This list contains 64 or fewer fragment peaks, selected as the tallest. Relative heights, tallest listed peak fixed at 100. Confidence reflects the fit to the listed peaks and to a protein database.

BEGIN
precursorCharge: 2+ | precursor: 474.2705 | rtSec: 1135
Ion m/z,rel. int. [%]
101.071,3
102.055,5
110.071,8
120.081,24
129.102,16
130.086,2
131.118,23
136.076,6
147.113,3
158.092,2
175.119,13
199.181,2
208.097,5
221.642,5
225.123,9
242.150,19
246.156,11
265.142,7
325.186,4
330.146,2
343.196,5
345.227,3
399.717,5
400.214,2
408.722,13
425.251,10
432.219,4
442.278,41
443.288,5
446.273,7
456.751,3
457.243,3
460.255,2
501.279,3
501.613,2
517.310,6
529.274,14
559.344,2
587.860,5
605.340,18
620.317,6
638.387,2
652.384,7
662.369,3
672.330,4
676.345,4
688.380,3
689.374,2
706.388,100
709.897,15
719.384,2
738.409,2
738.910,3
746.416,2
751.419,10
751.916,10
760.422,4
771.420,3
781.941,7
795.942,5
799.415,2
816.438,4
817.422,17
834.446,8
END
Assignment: LQTYPGIR (confident, 99%)
Modifications: none | Formula: C43H70N12O12 | Calculated monoisotopic mass: 946.5236 Da | Matched intensity: 52% | Cleavages seen: 6 of 7 | Source protein: Adenosylhomocysteinase (ahcY, B2UR10)
Fragment ions:
| m/z | ion |
|---|---|
| 175.12 | y1 |
| 345.23 | y3 |
| 442.28 | y4 |
| 221.64 | y4++ |
| 605.34 | y5 |
| 706.39 | y6 |
| 834.45 | y7 |
| 242.15 | b2 |
| 343.20 | b3 |
| 158.09 | y1-NH3 |
| 425.25 | y4-NH3 |
| 688.38 | y6-H2O |
| 816.44 | y7-H2O |
| 817.42 | y7-NH3 |
| 408.72 | y7-H2O++ |
| 225.12 | b2-NH3 |
| 325.19 | b3-H2O |
| 101.07 | immonium Q |
| 136.08 | immonium Y |

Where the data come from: Sample species: Akkermansia muciniphila ATCC BAA-835. Sample conditions: strain: MucT (ATCC BAA-835); material: cells; medium: basal medium; treatment: vehicle control; time: 12 h. Digest: trypsin. Data were collected with HCD fragmentation on Orbitrap Exploris 480.